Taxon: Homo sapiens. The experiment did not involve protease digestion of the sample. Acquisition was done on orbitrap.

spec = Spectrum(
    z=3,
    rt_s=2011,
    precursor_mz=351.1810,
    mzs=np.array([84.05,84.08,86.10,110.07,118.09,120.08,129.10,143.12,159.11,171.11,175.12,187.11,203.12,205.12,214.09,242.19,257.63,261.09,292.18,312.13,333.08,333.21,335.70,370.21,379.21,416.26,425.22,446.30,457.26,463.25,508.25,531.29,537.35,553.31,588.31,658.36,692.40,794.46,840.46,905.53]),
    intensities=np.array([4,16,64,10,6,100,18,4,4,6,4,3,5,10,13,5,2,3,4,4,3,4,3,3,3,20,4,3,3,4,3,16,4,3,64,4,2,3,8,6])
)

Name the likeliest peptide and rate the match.
FM[+15.9949]SSHIKSV (confidence 99%)

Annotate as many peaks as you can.
84.08 is imm(K-NH3) | 86.10 is imm(L/I) | 110.07 is imm(H) | 118.09 is y1 | 120.08 is imm(F) | 187.11 is y2-H2O | 205.12 is y2 | 242.19 is int IK | 292.18 is y5++ | 312.13 is int SSH | 333.21 is y3 | 335.70 is y6++ | 370.21 is y7-H2O++ | 379.21 is y7++ | 425.22 is int SSHI | 446.30 is y4 | 840.46 is y8-CH4SO

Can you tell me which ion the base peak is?
m/z 120.08 corresponds to imm(F), i.e. the immonium ion of phenylalanine.

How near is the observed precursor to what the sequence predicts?
Error +4.1 ppm vs. calculated m/z 351.1795.